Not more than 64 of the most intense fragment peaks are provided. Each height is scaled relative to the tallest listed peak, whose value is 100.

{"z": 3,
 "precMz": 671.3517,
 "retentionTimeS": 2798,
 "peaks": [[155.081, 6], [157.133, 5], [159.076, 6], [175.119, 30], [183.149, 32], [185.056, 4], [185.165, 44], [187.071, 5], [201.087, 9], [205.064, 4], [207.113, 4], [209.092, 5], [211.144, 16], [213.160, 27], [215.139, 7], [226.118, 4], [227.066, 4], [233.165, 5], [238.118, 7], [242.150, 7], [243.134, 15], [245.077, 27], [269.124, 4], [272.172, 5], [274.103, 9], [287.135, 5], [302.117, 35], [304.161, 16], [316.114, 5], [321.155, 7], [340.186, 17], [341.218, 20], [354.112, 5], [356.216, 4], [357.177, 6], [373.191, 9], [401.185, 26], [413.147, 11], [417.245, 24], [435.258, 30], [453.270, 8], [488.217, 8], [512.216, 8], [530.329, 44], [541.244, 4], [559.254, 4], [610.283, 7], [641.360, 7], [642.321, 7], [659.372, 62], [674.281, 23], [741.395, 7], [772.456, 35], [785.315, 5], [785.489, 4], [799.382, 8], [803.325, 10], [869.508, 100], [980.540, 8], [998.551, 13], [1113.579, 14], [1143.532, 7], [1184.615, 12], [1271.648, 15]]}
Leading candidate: VIQPGM[Oxidation]VSADEPLELIER (prob. 0.99)
PTMs: oxidation on M6
Formula: C87H146N22O30S
Calculated monoisotopic mass: 2011.0296 Da
Error: +1.8 ppm
Share of listed intensity explained: 83%
Bonds covered: 14 of 17
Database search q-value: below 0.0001
From protein: MOSC domain-containing protein (VSAL_I1485, B6EL70)
Observed mass: 2011.033 Da
Order not fixed by the main ion series: V1-I2, P4-M6
Identified fragments: internal PG 155.081, internal SA 159.076, y1 175.119, internal PL-CO 183.149, a2 185.165, internal AD 187.071, internal GM[Oxidation] 205.064, internal PL 211.144, b2 213.160, internal LE-CO 215.139, internal QP 226.118, internal DE-H2O 227.066, internal IQ 242.150, internal LE 243.134, internal DE 245.077, internal SAD 274.103, y2-NH3 287.135, internal PGM[Oxidation] 302.117, y2 304.161, internal ADE 316.114, internal EPL 340.186, b3 341.218, internal LEL 356.216, internal PGM[Oxidation]V 401.185, y3 417.245, y7++ 435.258, internal PLEL 453.270, internal PGM[Oxidation]VS 488.217, y4 530.329, internal PGM[Oxidation]VSA 559.254, y5-H2O 641.360, b6 642.321, y5 659.372, b7 741.395, y6 772.456, y7 869.508, y8-H2O 980.540, y8 998.551, y9 1113.579, b11 1143.532, y10 1184.615, y11 1271.648

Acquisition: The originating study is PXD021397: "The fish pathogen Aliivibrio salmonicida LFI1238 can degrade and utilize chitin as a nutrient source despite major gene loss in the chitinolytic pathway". Sample organism: Aliivibrio salmonicida LFI1238. Conditions of this sample: strain: LFI1238; medium: minimal medium with 1% beta-chitin as sole carbon source; time: mid-exponential phase. Digestion enzyme: trypsin. For these measurements the instrument was Q Exactive and fragmentation was done by HCD.